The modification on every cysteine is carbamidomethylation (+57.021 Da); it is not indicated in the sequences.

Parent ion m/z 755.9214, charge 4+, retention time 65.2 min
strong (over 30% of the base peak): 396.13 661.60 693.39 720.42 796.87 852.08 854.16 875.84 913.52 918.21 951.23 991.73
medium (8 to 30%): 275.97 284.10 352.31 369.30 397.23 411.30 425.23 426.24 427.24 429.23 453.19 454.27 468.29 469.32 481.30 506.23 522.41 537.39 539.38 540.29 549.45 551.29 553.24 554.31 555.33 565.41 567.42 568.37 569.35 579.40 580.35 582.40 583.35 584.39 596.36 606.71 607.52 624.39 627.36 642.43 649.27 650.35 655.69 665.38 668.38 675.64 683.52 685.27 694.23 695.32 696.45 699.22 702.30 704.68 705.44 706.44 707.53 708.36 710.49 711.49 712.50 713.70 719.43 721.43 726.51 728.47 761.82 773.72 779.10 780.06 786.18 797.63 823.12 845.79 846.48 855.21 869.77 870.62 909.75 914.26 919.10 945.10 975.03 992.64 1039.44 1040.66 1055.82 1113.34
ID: VALLASLQDGAFQNALM[+15.9949]ISQLLPVLNHK - high, 99%
PTMs: oxidation on M17; Monoisotopic mass: 3019.6529 Da; Mass error: +1.2 ppm; Bond coverage: 11 of 27; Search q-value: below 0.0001; Protein: Transcobalamin-2 (TCN2, P20062); Protein positions: 272-299; Stretches of unproven order: V1-A2, S6-L7, G10-A11, N14-L22, P23-K28
Fragment annotation:
- 284.10: y2 or b3
- 468.29: b5
- 661.60: y17+++
- 668.38: b7
- 707.53: y6
- 708.36: y6 iso1
- 796.87: y14++ or b8
- 852.08: y23+++
- 854.16: y15++
- 875.84: y24+++
- 913.52: y25+++
- 918.21: y16++
- 951.23: y26+++
- 991.73: y17++
- 1055.82: y19++
- 1113.34: y20++

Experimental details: The sample derives from Homo sapiens. Experimental condition: strain: endometrial stromal cells from menstrual blood; material: conditioned medium (secretome); treatment: untreated (young control); medium: serum-free DMEM/F12, 16 h conditioning. Proteolytic enzyme: trypsin. The data come from LTQ Orbitrap Velos. Low-resolution MS/MS; allow 0.5 m/z on fragment masses.